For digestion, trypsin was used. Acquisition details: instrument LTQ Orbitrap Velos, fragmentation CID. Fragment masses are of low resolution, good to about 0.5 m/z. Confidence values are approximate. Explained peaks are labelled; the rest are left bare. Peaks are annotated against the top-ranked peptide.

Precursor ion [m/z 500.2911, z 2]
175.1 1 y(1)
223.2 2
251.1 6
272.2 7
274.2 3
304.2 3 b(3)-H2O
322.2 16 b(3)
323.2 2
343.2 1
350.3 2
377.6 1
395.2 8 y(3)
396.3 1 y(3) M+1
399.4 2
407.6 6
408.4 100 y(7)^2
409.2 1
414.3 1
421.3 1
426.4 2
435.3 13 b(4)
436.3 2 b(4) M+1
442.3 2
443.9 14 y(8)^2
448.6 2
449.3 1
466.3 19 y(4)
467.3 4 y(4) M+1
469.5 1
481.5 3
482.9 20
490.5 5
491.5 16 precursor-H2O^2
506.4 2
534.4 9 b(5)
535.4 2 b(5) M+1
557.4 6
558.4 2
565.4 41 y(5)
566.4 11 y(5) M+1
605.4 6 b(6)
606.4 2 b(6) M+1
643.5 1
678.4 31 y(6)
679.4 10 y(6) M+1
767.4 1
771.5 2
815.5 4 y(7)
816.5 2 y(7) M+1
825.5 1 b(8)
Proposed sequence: LAHLVAGYR
Reliability: high, 99%
PTMs: none | Share of listed intensity explained: 79%